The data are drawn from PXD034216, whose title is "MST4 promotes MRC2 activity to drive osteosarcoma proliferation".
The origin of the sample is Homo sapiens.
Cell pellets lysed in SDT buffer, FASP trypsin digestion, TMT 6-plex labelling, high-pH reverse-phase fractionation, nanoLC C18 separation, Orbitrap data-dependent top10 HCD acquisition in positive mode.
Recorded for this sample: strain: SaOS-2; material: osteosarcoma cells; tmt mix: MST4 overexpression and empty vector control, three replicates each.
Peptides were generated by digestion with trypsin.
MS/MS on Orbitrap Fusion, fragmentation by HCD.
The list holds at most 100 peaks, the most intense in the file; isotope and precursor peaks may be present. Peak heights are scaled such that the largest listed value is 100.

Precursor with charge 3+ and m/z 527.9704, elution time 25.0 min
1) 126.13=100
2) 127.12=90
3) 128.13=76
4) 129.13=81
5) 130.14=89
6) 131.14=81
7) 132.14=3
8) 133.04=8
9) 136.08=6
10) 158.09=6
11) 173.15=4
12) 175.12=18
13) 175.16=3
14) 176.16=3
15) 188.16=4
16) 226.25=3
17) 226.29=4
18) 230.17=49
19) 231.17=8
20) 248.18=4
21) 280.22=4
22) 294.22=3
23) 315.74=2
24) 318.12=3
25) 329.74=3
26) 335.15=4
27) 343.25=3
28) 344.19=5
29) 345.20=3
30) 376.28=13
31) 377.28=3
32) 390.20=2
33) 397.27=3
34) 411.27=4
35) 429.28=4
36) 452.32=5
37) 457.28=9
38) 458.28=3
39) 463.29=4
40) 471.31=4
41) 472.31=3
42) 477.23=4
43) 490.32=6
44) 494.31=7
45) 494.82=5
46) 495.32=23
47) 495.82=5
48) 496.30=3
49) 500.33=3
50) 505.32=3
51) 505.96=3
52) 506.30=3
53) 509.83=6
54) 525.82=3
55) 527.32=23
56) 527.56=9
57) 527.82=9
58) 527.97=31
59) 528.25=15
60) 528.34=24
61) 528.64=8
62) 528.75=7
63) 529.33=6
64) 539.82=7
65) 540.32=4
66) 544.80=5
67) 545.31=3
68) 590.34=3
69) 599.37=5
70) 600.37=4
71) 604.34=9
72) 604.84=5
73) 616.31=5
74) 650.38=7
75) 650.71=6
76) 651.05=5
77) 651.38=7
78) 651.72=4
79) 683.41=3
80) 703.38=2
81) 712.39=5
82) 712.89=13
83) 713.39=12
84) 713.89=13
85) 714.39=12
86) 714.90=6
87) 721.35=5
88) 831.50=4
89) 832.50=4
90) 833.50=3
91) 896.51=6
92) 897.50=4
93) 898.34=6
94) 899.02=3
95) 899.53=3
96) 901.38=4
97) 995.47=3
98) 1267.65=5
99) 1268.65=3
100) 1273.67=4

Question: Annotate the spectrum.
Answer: 126.13 reporter, 127.12 reporter, 128.13 reporter, 129.13 reporter, 130.14 reporter, 131.14 reporter, 132.14 reporter+i, 136.08 imm(Y), 158.09 y_1-NH3, 175.12 y_1, 230.17 cleaved tag, 231.17 cleaved tag+i, 294.22 b_1^2, 329.74 b_2^2, 411.27 b_3^2, 527.97 prec^3, 539.82 b_5^2, 540.32 b_5^2+i, 604.34 b_6^2, 604.84 b_6^2+i, 995.47 y_8

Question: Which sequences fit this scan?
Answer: [TMT6plex]-K[TMT6plex]AYQEELSR
How sure: 99%
Other contenders: none found

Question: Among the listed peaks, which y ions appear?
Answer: y1 and y8.